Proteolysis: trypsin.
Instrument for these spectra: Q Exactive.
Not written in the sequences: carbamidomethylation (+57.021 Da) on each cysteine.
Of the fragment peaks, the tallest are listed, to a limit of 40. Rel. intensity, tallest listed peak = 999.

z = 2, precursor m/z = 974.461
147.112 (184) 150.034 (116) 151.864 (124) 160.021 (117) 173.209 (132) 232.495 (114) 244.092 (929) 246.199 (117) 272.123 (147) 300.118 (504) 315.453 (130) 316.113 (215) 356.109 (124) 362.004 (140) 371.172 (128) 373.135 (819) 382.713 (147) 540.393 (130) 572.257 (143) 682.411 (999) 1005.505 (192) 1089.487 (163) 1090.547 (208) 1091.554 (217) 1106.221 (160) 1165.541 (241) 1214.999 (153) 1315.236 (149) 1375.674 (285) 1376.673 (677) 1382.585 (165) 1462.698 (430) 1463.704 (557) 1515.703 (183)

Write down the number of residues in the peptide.
It has 16 residues.

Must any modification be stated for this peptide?
No reportable modification.

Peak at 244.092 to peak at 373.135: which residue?
It works out to 129.043, which fits glutamate (E) (residue mass 129.043).

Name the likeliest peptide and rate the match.
DQEISPLCYCPPEVIK (secure)

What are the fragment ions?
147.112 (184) [y1] 150.034 (116) [n/a] 151.864 (124) [n/a] 160.021 (117) [n/a] 173.209 (132) [n/a] 232.495 (114) [n/a] 244.092 (929) [b2] 246.199 (117) [n/a] 272.123 (147) [n/a] 300.118 (504) [n/a] 315.453 (130) [n/a] 316.113 (215) [n/a] 356.109 (124) [b3-NH3] 362.004 (140) [n/a] 371.172 (128) [internal PLC] 373.135 (819) [b3] 382.713 (147) [n/a] 540.393 (130) [n/a] 572.257 (143) [n/a] 682.411 (999) [y6] 1005.505 (192) [y8] 1089.487 (163) [n/a] 1090.547 (208) [n/a] 1091.554 (217) [n/a] 1106.221 (160) [n/a] 1165.541 (241) [y9] 1214.999 (153) [n/a] 1315.236 (149) [n/a] 1375.674 (285) [y11] 1376.673 (677) [n/a] 1382.585 (165) [n/a] 1462.698 (430) [y12] 1463.704 (557) [y12 isotope] 1515.703 (183) [n/a]

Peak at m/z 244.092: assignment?
At m/z 244.092 the ion is b2, which denotes the first 2 residues (DQ), charge 1+.

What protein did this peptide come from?
Mixed lineage kinase domain like pseudokinase (MLKL, A0A671U4Y6), residues 365 to 380.

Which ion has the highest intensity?
The peak at m/z 682.411 is the ion y6, which here means the last 6 residues (PPEVIK), charge 1+.